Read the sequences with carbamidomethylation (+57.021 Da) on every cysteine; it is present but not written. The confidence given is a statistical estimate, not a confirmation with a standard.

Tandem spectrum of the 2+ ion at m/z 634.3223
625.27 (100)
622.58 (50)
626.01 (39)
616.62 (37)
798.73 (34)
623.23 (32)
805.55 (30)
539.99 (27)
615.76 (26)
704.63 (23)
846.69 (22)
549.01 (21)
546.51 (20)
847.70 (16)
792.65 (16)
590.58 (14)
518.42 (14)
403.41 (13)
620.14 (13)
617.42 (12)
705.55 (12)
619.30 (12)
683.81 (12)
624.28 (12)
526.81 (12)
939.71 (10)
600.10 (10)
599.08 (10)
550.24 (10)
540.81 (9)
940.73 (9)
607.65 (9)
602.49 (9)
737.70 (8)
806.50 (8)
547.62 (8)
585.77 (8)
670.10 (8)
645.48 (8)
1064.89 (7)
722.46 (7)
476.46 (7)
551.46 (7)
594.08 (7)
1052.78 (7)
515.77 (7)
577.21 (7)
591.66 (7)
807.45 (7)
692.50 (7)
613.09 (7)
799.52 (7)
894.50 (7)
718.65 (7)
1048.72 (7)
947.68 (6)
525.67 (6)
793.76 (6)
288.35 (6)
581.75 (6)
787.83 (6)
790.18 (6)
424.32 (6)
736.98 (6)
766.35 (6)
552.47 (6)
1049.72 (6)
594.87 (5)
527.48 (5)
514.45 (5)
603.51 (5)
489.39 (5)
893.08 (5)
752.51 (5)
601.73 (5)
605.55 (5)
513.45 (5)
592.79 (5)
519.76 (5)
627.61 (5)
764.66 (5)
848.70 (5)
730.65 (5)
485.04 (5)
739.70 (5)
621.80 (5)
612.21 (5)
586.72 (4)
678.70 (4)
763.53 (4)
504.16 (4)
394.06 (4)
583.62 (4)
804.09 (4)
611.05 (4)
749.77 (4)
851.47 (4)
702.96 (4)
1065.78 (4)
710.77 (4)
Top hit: TNLM[+15.9949]FVGDGIGK
Probability: 99%
PTMs: oxidation on M4
Calculated monoisotopic mass: 1266.6278 Da
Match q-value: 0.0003
Residues the ladder does not order: T1-N2, G9-K12
Assigned peaks:
- 489.39: y5
- 546.51: y6
- 645.48: y7
- 792.65: y8
- 939.71: y9
- 1052.78: y10
- 476.46: b4
- 623.23: b5
- 722.46: b6
- 894.50: b8
- 627.61: y7-H2O
- 605.55: b5-H2O
- 704.63: b6-H2O
- 625.27: prec-H2O²⁺
- 547.62: y6 isotope
- 624.28: b5 isotope
- 705.55: b6-H2O isotope
- 793.76: y8 isotope

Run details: The origin of the sample is Selaginella moellendorffii. Recorded for this sample: run type: fraction series; material: green tissue; extract: native protein extract, size exclusion chromatography; fraction: SEC fraction 30. Peptides were generated by digestion with trypsin. Spectra were acquired on Orbitrap Fusion Lumos. Fragment tolerance: 0.5 m/z.